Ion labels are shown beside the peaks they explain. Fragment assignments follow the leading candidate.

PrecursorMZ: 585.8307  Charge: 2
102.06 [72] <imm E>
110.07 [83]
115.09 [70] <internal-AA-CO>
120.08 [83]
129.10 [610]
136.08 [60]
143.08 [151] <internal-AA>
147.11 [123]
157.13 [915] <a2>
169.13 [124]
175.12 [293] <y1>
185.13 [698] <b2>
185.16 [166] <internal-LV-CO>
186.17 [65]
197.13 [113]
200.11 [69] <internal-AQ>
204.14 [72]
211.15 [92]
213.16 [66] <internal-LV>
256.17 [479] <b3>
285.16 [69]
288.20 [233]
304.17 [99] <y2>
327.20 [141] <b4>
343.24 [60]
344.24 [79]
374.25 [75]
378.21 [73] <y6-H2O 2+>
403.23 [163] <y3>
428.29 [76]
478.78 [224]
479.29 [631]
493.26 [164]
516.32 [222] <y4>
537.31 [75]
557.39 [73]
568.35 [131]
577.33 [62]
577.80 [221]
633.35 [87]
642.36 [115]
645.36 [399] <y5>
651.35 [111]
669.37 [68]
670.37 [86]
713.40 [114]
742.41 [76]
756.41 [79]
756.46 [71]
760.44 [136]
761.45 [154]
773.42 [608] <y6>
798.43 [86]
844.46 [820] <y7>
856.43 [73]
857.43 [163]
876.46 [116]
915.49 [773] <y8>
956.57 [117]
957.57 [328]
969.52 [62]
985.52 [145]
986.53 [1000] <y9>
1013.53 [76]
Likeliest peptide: ALAAAQELVER
Confidence in the match: 99%
Mods: none | Calculated monoisotopic mass: 1169.6404 Da | Precursor mass error: +5.5 ppm | Species: Acididesulfobacillus acetoxydans | Precursor neutral mass: 1169.647 Da | Residues the ladder does not order: A1-L2

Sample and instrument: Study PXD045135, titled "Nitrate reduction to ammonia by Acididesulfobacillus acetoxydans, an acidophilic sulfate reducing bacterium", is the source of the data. Taxonomy: Acididesulfobacillus acetoxydans. Sample details: strain: DSM 29876; material: cells; medium: anoxic basal medium with glycerol and yeast extract; time: mid-exponential phase; treatment: nitrate as electron acceptor (20 mM nitrate). The digest was prepared with trypsin. Fragmentation by HCD; spectra measured on Orbitrap Exploris 480.